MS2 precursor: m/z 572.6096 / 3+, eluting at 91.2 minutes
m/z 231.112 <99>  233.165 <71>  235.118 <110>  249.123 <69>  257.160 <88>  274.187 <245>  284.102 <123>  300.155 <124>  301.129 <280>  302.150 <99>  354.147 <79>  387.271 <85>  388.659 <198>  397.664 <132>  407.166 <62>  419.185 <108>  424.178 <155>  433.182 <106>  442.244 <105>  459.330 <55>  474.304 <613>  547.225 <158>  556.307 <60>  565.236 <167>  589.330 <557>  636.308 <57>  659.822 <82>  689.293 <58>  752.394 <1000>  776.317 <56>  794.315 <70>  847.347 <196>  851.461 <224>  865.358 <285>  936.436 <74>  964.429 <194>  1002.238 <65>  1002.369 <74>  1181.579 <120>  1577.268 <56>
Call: YHPHGDSAVYDSLVR - confident, 99%
Modified residues: none
Molecular formula: C76H110N22O24
Matched intensity: 79%
Cleavages seen: 11 of 14
From protein: DNA gyrase subunit A (gyrA, Q8KG27)
Explained peaks: 235.118 internal HP | 257.160 y2-NH3 | 274.187 y2 | 301.129 b2 | 354.147 b6++ | 387.271 y3 | 388.659 b7-H2O++ | 397.664 b7++ | 407.166 internal PHGD | 424.178 b8-H2O++ | 433.182 b8++ | 474.304 y4 | 565.236 internal PHGDSA | 589.330 y5 | 659.822 y12++ | 752.394 y6 | 776.317 b7-H2O | 794.315 b7 | 847.347 b8-H2O | 851.461 y7 | 865.358 b8 | 936.436 a9 | 964.429 b9 | 1181.579 y11

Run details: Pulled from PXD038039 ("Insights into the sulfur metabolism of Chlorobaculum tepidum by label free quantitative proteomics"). Sample source (organism): Chlorobaculum tepidum TLS. Sample conditions: material: whole cell lysate; time: 20 hours post incubation. Protein cleavage by trypsin. Note that fragmentation was by HCD.